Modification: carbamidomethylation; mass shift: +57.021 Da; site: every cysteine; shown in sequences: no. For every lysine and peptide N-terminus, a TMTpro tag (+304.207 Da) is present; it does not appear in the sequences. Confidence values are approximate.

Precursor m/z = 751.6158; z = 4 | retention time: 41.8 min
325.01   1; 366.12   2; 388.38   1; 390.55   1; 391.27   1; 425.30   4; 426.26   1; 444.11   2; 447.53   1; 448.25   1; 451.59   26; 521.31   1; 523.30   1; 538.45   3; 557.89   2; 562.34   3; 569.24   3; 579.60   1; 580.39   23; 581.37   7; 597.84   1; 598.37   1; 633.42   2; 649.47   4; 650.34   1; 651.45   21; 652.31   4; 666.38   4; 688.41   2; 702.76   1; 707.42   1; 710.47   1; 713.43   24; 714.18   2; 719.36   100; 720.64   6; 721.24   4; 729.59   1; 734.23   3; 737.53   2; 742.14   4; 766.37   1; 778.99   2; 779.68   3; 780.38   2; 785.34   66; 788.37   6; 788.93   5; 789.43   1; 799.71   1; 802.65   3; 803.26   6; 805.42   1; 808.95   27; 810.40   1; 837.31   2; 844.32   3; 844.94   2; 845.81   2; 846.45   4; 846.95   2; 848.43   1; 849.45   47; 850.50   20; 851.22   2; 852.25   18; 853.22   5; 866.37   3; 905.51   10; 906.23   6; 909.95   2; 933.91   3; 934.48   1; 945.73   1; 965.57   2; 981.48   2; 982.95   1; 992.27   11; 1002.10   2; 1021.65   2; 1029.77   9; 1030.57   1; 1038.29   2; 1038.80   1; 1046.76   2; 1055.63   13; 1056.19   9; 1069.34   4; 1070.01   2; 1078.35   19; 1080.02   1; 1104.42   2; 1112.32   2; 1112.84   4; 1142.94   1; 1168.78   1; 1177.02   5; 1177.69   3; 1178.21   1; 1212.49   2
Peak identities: 580.39 = y2 +EK; 651.45 = y3 +A; 909.95 = y14(2+); 1029.77 = y17(2+) +PAA; 1078.35 = y18(2+) +P; 719.36 = y18(3+); 649.47 = b3 +SEQ; 849.45 = b5 +AE; 905.51 = b15(2+); 933.91 = b16(2+) +G; 1055.63 = b18(2+) +DQ; 1177.02 = b20(2+) +NE; 562.34 = y2-H2O; 713.43 = y18-H2O(3+) or y18-NH3(3+); 581.37 = y2+i; 650.34 = b3+i; 652.31 = y3+i; 850.50 = b5+i
Best match: SEQAEPPAAADTHEAGDQNEAEK (near certain)
Modifications: only the fixed ones
Chemical formula: C112[13C]14H197N31[15N]4O49
Error: -0.3 ppm
Intensity explained: 49%
Backbone bonds with an ion: 9 of 22
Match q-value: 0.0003
Precursor neutral mass: 3002.434 Da

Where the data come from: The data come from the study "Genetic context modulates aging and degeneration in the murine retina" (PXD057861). This sample is of Mus musculus origin. The sample was digested using trypsin. Fragment spectra were generated by CID and measured on Orbitrap Eclipse. Expect fragment mass errors of up to 0.5 m/z.